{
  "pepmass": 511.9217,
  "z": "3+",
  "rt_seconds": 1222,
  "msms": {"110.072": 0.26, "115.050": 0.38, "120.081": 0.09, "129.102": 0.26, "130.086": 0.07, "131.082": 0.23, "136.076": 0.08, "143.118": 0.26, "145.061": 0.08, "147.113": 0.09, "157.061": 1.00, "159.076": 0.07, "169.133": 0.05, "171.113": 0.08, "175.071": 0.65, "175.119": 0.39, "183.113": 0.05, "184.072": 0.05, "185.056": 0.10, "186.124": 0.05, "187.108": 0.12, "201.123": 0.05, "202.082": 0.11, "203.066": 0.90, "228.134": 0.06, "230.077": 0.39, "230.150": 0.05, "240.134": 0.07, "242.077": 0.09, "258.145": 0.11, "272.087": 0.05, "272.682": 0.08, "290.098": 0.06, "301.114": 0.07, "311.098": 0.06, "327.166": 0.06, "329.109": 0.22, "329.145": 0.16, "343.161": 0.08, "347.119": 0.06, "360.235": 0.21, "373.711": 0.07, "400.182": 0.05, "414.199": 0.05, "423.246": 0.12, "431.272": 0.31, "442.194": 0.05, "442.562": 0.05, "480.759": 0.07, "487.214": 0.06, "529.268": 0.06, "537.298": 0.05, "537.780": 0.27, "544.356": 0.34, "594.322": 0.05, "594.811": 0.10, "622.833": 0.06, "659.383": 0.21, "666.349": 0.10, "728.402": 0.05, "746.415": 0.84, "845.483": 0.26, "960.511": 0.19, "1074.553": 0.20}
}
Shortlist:
1. SDSGINDVSDLAGKR, high
Chemical formula: C61H104N20O26
Mass error: +0.1 ppm
Explained intensity: 69%
Bonds covered: 12 of 14
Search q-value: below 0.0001
From protein: Exported protein (VSAL_I0356, B6EL36)
Protein positions: 129-143
Species: Aliivibrio salmonicida
Peak labels: 175.119 -> y1, 360.235 -> y3, 431.272 -> y4, 544.356 -> y5, 272.682 -> y5++, 659.383 -> y6, 746.415 -> y7, 373.711 -> y7++, 845.483 -> y8, 423.246 -> y8++, 960.511 -> y9, 480.759 -> y9++, 1074.553 -> y10, 537.780 -> y10++, 594.322 -> y11++, 622.833 -> y12++, 666.349 -> y13++, 203.066 -> b2, 290.098 -> b3, 347.119 -> b4, 728.402 -> y7-H2O, 529.268 -> y10-NH3++, 185.056 -> b2-H2O, 272.087 -> b3-H2O, 329.109 -> b4-H2O, 442.194 -> b5-H2O, 175.071 -> a2, 143.118 -> internal GI-CO, 145.061 -> internal SG, 171.113 -> internal GI, 186.124 -> internal GK, 187.108 -> internal VS, 202.082 -> internal ND-CO, 228.134 -> internal IN, 230.077 -> internal ND, 240.134 -> internal SGI-H2O, 258.145 -> internal SGI, 329.145 -> internal NDV, 343.161 -> internal IND, 400.182 -> internal GIND

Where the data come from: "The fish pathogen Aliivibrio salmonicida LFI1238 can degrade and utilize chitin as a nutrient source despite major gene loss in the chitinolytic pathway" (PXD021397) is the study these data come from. Source organism: Aliivibrio salmonicida LFI1238. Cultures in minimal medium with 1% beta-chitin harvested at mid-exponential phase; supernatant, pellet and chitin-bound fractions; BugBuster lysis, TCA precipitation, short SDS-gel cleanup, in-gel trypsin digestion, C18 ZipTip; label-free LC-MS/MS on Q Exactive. Conditions of this sample: strain: LFI1238; medium: minimal medium with 1% beta-chitin as sole carbon source; time: mid-exponential phase. The peptides come from proteins digested with trypsin. Measured on Q Exactive (HCD).